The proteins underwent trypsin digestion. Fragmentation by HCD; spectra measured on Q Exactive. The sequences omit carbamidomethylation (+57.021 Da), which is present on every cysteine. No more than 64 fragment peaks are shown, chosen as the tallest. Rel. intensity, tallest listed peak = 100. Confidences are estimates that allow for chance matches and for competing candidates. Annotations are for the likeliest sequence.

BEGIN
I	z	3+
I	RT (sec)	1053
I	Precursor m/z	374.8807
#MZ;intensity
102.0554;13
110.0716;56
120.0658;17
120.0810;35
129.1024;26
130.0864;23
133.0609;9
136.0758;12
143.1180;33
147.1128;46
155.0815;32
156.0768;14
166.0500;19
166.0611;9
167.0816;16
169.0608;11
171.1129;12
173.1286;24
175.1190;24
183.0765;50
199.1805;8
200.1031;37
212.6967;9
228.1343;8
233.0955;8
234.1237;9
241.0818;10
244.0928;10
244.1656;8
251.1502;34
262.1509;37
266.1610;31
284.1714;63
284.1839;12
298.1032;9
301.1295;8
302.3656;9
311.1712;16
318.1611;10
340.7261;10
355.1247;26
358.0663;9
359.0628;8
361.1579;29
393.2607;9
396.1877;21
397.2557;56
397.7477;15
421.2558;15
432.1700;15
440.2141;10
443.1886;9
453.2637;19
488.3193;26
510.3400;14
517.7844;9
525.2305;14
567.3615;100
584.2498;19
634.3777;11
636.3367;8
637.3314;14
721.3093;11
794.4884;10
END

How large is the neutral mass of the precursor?
1121.620 Da, which is the difference m/z − 1.00728 multiplied by 3.

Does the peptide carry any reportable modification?
No, none.

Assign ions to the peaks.
102.0554: imm. E
110.0716: imm. H
129.1024: y1-H2O
130.0864: y1-NH3
143.1180: GL-CO internal
147.1128: y1
171.1129: GL internal
183.0765: b2-NH3
200.1031: b2
228.1343: GGL internal
244.0928: EGG internal
251.1502: IH internal
266.1610: y2-H2O
284.1714: y2
284.1839: y5++
340.7261: y6++
397.2557: y3
397.7477: y8++
421.2558: GIIH internal
443.1886: b5
453.2637: y9-H2O++
510.3400: y4
517.7844: y10-NH3++
567.3615: y5
794.4884: y8

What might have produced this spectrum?
1. AQEGGLGIIHK [99%]

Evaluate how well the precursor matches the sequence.
With a calculated m/z of 374.8804, the error comes to +0.9 ppm.

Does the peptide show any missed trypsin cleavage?
Missed sites: 0.

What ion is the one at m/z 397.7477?
m/z: 397.7477 | Ion: y8++ | Description: the last 8 residues (GGLGIIHK), charge 2+